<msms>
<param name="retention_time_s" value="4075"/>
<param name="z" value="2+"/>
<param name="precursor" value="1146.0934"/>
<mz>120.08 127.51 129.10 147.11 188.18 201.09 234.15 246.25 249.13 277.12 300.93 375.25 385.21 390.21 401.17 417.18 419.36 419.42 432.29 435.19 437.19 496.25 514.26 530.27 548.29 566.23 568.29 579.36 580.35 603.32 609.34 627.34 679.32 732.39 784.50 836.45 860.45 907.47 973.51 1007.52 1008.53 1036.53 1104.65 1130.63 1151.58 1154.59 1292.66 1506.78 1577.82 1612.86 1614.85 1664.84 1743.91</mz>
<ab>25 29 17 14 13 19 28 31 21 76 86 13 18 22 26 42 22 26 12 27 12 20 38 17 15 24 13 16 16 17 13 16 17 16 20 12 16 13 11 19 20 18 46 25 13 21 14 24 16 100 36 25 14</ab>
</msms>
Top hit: EAAEILSANGAIDQ[+0.9840]AAADTFIAK [fair, 65%]; EAAEILSAN[+0.9840]GAIDQAAADTFIAK [speculative, 25%]
Same sequence; the site is what is uncertain.
Protein match: Phosphoketolase family protein (KII88_08430, A0AB35G1H8)
Location: 764-786
Protein's organism: Leuconostoc gelidum
Fragment annotation (first sequence): 514.26 (b5) | 401.17 (b4) | 1664.84 (y17) | 120.08 (imm. F) | 1506.78 (y15) | 496.25 (b5-H2O) | 201.09 (b2) | 1036.53 (y10) | 129.10 (y1-H2O) | 579.36 (y5) | 627.34 (b6) | 1577.82 (y16) | 147.11 (y1) | 609.34 (b6-H2O) | 1151.58 (y11) | 836.45 (y8)

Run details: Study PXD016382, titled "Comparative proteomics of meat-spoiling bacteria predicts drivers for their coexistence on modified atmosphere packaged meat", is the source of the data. Experimental condition: material: bacterial cells; medium: meat simulation medium; time: exponential growth phase. Proteolysis was carried out with trypsin. Instrument and fragmentation method: Q Exactive HF-X, HCD.